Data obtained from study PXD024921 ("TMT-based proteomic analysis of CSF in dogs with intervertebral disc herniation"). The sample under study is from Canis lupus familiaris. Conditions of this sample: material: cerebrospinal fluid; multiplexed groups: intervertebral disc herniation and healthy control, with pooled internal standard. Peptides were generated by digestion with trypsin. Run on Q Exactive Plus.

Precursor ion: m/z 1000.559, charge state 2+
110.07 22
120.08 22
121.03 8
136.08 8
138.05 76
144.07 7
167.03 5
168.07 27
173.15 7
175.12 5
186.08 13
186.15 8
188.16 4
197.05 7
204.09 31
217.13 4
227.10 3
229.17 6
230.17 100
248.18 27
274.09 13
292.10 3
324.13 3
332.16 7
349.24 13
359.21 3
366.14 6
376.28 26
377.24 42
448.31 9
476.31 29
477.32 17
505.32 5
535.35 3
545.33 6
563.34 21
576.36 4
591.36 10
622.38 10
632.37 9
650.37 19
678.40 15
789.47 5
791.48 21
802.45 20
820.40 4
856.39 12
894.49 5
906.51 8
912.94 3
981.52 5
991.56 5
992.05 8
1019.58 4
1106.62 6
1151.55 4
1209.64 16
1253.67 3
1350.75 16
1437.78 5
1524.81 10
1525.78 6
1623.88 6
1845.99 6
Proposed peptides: {"[+229.1629]-FVSSPFSLDLSNTK[+229.1629]": 0.99}
Modifications: a TMT 6/10/11-plex tag on the N-terminus and a TMT 6/10/11-plex tag on K14
Formula: C86[13C]8H148N18[15N]2O27
Theoretical neutral mass: 1999.1032 Da
Bonds covered: 13 of 13
Stretches of unproven order: none
What each peak is: y(1) at 376.28, y(2) at 477.32, y(3) at 591.36, y(4) at 678.40, y(5) at 791.48, y(6) at 906.51, y(7) at 1019.58, y(8) at 1106.62, y(9) at 1253.67, y(10) at 1350.75, y(11) at 1437.78, y(12) at 1524.81, y(13) at 1623.88, b(1) at 377.24, b(2) at 476.31, b(3) at 563.34, b(4) at 650.37, b(6) at 894.49, b(7) at 981.52, b(9) at 1209.64, b(3)-H2O at 545.33, b(4)-H2O at 632.37, a(1) at 349.24, a(2) at 448.31, a(3) at 535.35, a(4) at 622.38, parent-H2O(2+) at 991.56, parent-NH3(2+) at 992.05, int. SPF at 332.16, Imm-F at 120.08, intact tag at 230.17